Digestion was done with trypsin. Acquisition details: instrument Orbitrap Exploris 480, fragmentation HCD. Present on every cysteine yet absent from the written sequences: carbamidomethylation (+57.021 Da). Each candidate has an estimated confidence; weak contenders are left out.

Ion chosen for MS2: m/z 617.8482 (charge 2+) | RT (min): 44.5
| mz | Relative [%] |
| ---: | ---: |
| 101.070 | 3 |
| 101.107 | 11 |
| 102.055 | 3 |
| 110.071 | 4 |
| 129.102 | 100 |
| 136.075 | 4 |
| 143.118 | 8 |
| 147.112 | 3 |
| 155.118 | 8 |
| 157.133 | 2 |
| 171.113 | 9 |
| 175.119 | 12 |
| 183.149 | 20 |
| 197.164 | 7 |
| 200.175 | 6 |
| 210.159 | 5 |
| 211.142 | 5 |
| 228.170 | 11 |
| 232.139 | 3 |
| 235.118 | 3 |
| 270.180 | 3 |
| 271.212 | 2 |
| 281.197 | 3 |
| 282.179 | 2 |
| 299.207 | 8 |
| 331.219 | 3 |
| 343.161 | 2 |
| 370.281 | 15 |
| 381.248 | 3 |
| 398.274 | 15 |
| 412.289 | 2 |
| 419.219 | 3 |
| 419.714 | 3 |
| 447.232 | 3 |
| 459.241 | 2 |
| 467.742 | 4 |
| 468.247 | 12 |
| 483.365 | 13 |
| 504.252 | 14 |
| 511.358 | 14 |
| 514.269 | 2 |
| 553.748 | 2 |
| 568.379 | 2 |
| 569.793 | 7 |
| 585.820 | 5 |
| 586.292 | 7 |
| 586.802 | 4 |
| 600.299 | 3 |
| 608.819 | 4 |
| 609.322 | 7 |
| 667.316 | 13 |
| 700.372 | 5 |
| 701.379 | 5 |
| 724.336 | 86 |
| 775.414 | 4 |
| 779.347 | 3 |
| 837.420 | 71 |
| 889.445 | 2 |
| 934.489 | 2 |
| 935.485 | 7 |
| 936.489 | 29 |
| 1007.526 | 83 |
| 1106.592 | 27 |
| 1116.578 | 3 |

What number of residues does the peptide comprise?
A total of 12 residues.

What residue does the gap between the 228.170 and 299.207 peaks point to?
The step is 71.037; alanine (A) has residue mass 71.037 and matches it.

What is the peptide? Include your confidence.
KVAVIGYGSQGR - confident

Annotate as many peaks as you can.
m/z 724.336: y7
m/z 1007.526: y10
m/z 837.420: y8
m/z 936.489: y9
m/z 1106.592: y11
m/z 370.281: a4
m/z 398.274: b4
m/z 511.358: b5
m/z 504.252: y5
m/z 483.365: a5
m/z 667.316: y6
m/z 175.119: y1
m/z 228.170: b2
m/z 101.107: a1
m/z 171.113: internal-VA
m/z 299.207: b3
m/z 143.118: internal-VA-CO
m/z 200.175: a2
m/z 210.159: b2-H2O
m/z 211.142: b2-NH3
m/z 136.075: imm. Y
m/z 270.180: internal-VAV
m/z 381.248: b4-NH3
m/z 447.232: y4
m/z 281.197: b3-H2O
m/z 232.139: y2
m/z 101.070: imm. Q
m/z 568.379: b6
m/z 271.212: a3
m/z 282.179: b3-NH3

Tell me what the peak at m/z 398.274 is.
That's b4 at m/z 398.274, in other words the first 4 residues (KVAV), charge 1+.